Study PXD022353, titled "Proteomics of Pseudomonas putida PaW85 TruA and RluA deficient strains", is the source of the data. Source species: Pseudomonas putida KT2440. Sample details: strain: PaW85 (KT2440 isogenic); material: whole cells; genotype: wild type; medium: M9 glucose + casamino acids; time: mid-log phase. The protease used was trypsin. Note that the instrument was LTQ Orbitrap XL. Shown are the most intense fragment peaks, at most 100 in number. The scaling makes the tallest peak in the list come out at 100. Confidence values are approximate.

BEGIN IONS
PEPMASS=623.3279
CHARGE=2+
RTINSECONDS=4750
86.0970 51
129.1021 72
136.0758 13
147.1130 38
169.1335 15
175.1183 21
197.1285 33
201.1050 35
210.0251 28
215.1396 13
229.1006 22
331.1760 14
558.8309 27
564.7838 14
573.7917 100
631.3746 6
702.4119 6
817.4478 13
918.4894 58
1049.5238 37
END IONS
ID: VPMTDASGQVIK
Confidence: 50%
Other possibilities: VPMTDASGQVLK 50%
Observed mass: 1244.641 Da
Fragment ions (top candidate):
  573.7917 y11++
  129.1021 y1-H2O
  918.4894 y9
  86.0970 Imm-L/I
  147.1130 y1
  1049.5238 y10
  201.1050 int(PM-CO)
  197.1285 b2
  229.1006 int(PM)
  169.1335 a2
  564.7838 y11-H2O++
  817.4478 y8
  631.3746 y6
  702.4119 y7